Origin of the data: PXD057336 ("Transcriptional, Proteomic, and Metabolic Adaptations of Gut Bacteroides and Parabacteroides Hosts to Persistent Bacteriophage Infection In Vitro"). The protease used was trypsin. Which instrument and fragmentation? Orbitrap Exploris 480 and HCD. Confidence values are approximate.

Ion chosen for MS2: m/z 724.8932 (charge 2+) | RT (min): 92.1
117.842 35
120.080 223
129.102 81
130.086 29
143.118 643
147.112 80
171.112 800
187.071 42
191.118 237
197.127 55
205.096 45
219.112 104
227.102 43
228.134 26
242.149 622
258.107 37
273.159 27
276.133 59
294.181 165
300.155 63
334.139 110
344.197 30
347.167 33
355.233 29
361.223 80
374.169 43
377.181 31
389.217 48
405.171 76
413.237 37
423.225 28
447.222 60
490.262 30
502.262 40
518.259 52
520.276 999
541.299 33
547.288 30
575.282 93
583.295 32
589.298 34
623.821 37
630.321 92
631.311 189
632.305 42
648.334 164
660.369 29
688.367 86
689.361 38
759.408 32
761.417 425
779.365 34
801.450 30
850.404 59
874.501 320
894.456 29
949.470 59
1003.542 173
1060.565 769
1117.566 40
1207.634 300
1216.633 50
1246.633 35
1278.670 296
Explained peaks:
147.112	y(1) +K
294.181	y(2) +F
423.225	y(3) +E
520.276	y(4) +P
648.334	y(5) +Q
761.417	y(6) +L
874.501	y(7) +I
1003.542	y(8) +E
1060.565	y(9) +G
1207.634	y(10) +F
1278.670	y(11) +A
171.112	b(2) +AV
242.149	b(3) +A
389.217	b(4) +F
575.282	b(6) +GE
688.367	b(7) +I
801.450	b(8) +L
129.102	y(1)-H2O
130.086	y(1)-NH3
502.262	y(4)-H2O
630.321	y(5)-H2O
631.311	y(5)-NH3
143.118	a(2)
361.223	a(4)
547.288	a(6)
660.369	a(7)
187.071	internal-GE
191.118	internal-AF-CO
205.096	internal-FG
219.112	internal-AF
227.102	internal-PE
276.133	internal-AFG
300.155	internal-GEI
334.139	internal-FGE
355.233	internal-ILQ
374.169	internal-PEF
413.237	internal-GEIL
447.222	internal-FGEI
120.080	imm F
Sequence: AVAFGEILQPEFK
Confidence: high, 99%
Modifications: none
Chemical formula: C69H105N15O19
Theoretical neutral mass: 1447.7711 Da
Backbone bonds with an ion: 11 of 12
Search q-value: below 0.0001
Order taken from the database: A1-V2